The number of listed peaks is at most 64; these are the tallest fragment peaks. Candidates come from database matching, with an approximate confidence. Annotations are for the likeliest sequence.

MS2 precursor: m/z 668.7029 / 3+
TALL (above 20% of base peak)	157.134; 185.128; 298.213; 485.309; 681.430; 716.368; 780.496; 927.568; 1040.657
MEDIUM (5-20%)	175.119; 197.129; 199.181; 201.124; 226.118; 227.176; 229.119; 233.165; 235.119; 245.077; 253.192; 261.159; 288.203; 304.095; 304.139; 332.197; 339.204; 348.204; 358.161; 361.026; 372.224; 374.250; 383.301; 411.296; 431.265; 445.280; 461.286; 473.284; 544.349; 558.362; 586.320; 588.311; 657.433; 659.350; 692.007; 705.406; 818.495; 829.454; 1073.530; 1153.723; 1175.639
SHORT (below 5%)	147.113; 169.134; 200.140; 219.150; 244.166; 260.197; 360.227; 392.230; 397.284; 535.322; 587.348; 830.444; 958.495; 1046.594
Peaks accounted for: 175.12 [y1], 473.28 [y4], 588.31 [y5], 659.35 [y6], 716.37 [y7], 829.45 [y8], 958.50 [y9], 1073.53 [y10], 235.12 [b2], 348.20 [b3], 461.29 [b4], 705.41 [b6], 818.50 [b7], 1046.59 [b9], 1175.64 [b10], 358.16 [LDE internal], 586.32 [PFILD internal]
Peptide call: PHIIPFILDEIGADVQAR
Est. probability: 0.99
Next best: -
Formula: C92H146N24O26 | Theoretical neutral mass: 2003.0840 Da | Cleavages seen: 13 of 17 | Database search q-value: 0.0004 | Source protein: Pyrroline-5-carboxylate reductase 2 (PYCR2, Q17QJ7) | Taxon: Bos taurus | Residues the ladder does not order: P1-H2, P5-F6, V15-A17

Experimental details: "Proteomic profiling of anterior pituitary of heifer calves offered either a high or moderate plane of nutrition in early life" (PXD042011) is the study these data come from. Organism: Bos taurus. The sample: material: anterior pituitary; time: 21 weeks of age. The peptides result from digestion with trypsin. For these measurements the instrument was Q Exactive HF and fragmentation was done by HCD.